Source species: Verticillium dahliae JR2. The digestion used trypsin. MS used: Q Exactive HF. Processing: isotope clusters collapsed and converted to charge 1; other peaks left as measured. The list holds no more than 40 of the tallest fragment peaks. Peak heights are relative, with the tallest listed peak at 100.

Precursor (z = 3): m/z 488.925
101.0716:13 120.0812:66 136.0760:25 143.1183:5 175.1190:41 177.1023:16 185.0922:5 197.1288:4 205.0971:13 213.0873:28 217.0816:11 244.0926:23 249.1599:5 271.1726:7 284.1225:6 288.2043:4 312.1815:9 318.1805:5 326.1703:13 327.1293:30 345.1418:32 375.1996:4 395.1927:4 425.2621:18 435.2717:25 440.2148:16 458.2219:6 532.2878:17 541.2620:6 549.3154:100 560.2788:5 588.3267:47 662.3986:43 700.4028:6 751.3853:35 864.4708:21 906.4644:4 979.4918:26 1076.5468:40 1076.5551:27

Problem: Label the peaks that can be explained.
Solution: 175.1190 [y1]; 312.1815 [y2]; 425.2621 [y3]; 588.3267 [y4]; 751.3853 [y5]; 864.4708 [y6]; 979.4918 [y7]; 1076.5551 [y8]; 318.1805 [b3]; 143.1183 [a2]; 284.1225 [internal APD]; 326.1703 [internal PDL]; 440.2148 [internal LYY]; 120.0812 [Imm-F]; 136.0760 [Imm-Y]

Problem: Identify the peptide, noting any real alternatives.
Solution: LGFAPDLYYLHR
P(correct): 99%
Not ruled out: none

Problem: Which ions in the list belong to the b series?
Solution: b3.